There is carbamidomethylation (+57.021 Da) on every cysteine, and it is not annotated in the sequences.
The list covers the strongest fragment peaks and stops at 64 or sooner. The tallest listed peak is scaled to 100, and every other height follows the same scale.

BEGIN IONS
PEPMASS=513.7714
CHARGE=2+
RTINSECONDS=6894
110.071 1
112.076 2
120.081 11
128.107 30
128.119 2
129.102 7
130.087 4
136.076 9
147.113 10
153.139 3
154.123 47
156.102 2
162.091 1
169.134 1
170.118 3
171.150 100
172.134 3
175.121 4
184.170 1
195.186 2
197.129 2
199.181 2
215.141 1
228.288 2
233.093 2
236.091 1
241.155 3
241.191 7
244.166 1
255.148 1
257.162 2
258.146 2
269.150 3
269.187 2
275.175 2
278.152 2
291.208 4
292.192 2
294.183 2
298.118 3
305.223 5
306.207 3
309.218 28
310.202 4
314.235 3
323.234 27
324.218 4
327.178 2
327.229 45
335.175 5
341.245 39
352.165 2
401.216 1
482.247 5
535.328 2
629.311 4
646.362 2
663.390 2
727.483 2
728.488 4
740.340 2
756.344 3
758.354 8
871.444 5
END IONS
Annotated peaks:
| m/z | ion |
|---|---|
| 147.11 | y1 +K |
| 278.15 | y2 +M |
| 335.18 | y3 +G |
| 482.25 | y4 +F |
| 629.31 | y5 +F |
| 758.35 | y6 +E |
| 871.44 | y7 +L |
| 156.10 | b1 +(+42.01)-I |
| 269.19 | b2 +L |
| 129.10 | y1-H2O |
| 130.09 | y1-NH3 |
| 740.34 | y6-H2O |
| 128.11 | a1 |
| 241.19 | a2 |
| 120.08 | imm. F |
Sequence: (+42.01)-ILEFFGMK
Chance of being right: 75%
Neutral mass: 1025.528 Da

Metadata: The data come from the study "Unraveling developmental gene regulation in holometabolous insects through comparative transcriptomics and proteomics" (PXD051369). This sample is of Bombyx mori origin. Experimental condition: material: whole animal; time: pupa, day 3 post-pupation; stage: pupa. Proteins were cut into peptides with trypsin. MS2 spectra: HCD, acquired on Orbitrap Exploris 480.